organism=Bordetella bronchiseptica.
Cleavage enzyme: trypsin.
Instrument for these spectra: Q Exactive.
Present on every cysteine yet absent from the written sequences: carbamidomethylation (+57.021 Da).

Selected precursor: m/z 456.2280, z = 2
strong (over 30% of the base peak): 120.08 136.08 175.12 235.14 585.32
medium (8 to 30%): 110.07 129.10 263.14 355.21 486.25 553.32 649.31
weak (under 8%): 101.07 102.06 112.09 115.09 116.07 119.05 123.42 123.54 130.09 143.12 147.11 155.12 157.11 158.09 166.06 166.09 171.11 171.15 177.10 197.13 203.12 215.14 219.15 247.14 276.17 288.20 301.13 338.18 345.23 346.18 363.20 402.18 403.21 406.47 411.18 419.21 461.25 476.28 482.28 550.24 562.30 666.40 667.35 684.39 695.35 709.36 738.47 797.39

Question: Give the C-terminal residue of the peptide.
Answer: Arginine, written R.

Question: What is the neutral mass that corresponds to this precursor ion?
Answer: In daltons, 910.441, from (m/z − 1.00728) × 2.

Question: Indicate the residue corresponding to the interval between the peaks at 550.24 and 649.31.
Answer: The spacing comes out at 99.07. That corresponds to valine (V), residue mass 99.07.

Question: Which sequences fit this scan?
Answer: YVVMPM[Oxidation]R
Confidence in the match: very likely, 95%
Other candidates: YVVM[Oxidation]PMR (long shot, 5%)
These differ only in where the modification sits.

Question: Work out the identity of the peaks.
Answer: 175.12 is y1, 419.21 is y3, 550.24 is y4, 649.31 is y5, 263.14 is b2, 157.11 is y1-H2O, 158.09 is y1-NH3, 355.21 is y3-CH4SO, 402.18 is y3-NH3, 486.25 is y4-CH4SO, 585.32 is y5-CH4SO, 684.39 is y6-CH4SO, 235.14 is a2, 112.09 is R-NH3 immonium, 136.08 is Y immonium

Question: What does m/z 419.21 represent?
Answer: m/z 419.21 = y3; the last 3 residues (PMR), charge 1+.